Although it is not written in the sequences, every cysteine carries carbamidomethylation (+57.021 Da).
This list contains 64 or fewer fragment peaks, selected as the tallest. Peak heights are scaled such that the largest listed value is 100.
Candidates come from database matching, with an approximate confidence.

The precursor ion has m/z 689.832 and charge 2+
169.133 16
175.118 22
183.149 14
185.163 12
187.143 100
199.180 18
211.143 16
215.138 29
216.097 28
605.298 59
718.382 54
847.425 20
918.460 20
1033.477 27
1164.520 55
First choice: TLMDAELAASNSR
Estimated confidence: secure, 99%
Next best: none found
Modifications: none | Calculated monoisotopic mass: 1377.6558 Da | Intensity explained: 79% | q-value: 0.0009 | Neutral mass: 1377.649 Da | Stretches of unproven order: T1-L2, A8-S12
Peak identities:
169.133 16 ?
175.118 22 y1
183.149 14 ?
185.163 12 ?
187.143 100 a2
199.180 18 ?
211.143 16 ?
215.138 29 b2
216.097 28 ?
605.298 59 y6
718.382 54 y7
847.425 20 y8
918.460 20 y9
1033.477 27 y10
1164.520 55 y11

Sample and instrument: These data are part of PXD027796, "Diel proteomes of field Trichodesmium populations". Conditions of this sample: organism: Trichodesmium; material: colonies of mixed morphology; setting: open ocean surface, subtropical Atlantic; extract: SDS protein extract, tryptic digest. Enzyme used for proteolysis: trypsin. Measured on Q Exactive HF.